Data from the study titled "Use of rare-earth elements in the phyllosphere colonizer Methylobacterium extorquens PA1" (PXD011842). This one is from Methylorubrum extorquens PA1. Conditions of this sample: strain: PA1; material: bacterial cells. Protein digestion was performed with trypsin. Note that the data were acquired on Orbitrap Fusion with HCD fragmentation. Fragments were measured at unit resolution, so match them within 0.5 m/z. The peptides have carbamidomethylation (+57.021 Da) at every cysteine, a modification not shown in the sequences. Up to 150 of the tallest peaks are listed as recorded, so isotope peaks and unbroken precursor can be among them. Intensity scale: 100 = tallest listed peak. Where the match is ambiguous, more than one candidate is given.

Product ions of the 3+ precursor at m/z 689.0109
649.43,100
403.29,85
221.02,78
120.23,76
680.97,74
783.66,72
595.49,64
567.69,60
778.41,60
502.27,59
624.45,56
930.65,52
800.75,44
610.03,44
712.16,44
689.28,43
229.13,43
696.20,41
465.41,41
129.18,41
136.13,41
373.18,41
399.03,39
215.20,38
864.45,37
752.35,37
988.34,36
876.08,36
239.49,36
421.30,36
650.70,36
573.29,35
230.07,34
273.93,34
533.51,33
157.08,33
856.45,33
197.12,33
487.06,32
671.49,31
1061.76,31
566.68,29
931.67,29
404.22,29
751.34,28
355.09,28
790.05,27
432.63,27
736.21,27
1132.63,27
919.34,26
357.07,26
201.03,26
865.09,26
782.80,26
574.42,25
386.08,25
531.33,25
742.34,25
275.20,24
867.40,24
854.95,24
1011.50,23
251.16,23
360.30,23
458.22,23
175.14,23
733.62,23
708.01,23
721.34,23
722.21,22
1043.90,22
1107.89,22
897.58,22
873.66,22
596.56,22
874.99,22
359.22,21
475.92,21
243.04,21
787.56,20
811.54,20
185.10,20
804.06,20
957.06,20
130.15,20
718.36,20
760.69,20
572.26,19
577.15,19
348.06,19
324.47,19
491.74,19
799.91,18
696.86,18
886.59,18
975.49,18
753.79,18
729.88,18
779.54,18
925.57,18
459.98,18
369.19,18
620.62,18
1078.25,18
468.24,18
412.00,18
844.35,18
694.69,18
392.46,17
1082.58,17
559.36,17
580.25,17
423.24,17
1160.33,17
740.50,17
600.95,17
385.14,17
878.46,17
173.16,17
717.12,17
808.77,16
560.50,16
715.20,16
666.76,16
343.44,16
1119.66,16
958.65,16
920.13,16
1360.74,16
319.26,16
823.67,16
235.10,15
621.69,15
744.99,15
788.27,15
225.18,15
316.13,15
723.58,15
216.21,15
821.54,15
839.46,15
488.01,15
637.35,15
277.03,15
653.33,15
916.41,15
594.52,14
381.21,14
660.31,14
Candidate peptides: {"YGVEQQLDAMFSTHVALR": "99%"}
Molecular formula: C91H141N25O28S | Monoisotopic mass: 2064.0099 Da | Matched intensity: 19% | Taxon: Methylorubrum extorquens | Residues the ladder does not order: Y1-G2, E4-Q5, S12-T13, H14-V15, A16-L17
Ions assigned: 175.14 is y1 +R, 359.22 is y3 +AL, 595.49 is y5 +HV, 783.66 is y7 +ST, 930.65 is y8 +F, 1061.76 is y9 +M, 531.33 is y9(2+), 1132.63 is y10 +A, 624.45 is y11(2+) +D, 1360.74 is y12 +L, 680.97 is y12(2+), 744.99 is y13(2+) +Q, 873.66 is y15(2+) +EQ, 221.02 is b2 +YG, 559.36 is b5-H2O or b10-H2O(2+), 736.21 is b13(2+) or y13-H2O(2+), 120.23 is immonium F, 136.13 is immonium Y, 596.56 is y5+i, 931.67 is y8+i